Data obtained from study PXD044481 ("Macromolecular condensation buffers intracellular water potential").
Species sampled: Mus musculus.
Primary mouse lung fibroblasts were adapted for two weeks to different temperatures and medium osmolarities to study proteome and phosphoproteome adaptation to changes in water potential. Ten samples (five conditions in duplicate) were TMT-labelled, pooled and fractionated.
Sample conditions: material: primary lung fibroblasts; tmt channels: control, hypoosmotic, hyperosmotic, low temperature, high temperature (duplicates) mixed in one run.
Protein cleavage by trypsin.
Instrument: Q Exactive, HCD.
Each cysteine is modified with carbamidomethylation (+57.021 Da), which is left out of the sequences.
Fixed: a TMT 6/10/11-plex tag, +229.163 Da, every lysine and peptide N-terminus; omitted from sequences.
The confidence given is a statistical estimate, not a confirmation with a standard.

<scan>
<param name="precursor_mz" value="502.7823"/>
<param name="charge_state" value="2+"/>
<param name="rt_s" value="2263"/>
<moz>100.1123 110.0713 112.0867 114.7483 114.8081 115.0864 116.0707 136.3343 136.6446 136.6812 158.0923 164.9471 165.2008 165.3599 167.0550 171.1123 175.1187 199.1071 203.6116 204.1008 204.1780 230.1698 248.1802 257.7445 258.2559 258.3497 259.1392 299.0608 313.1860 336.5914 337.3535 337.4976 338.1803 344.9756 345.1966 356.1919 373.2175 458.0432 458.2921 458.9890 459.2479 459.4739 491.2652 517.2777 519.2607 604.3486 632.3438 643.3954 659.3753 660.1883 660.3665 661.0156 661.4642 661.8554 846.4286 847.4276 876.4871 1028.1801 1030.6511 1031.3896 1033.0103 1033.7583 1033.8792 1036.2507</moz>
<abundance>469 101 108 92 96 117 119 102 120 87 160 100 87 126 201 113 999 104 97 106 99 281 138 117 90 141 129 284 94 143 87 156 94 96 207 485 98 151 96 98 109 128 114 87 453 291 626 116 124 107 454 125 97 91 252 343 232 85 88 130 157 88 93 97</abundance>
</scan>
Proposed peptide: DSSLPTR
Probability: 75%
Explained peaks: y(1) at 175.12 | y(3) at 373.22 | y(6) at 660.37 | b(1) at 345.20 | b(3) at 519.26 | b(4) at 632.34 | y(1)-NH3 at 158.09 | y(2)-NH3 at 259.14 | y(3)-NH3 at 356.19 | a(3) at 491.27 | a(4) at 604.35 | R-NH3 immonium at 112.09 | whole tag at 230.17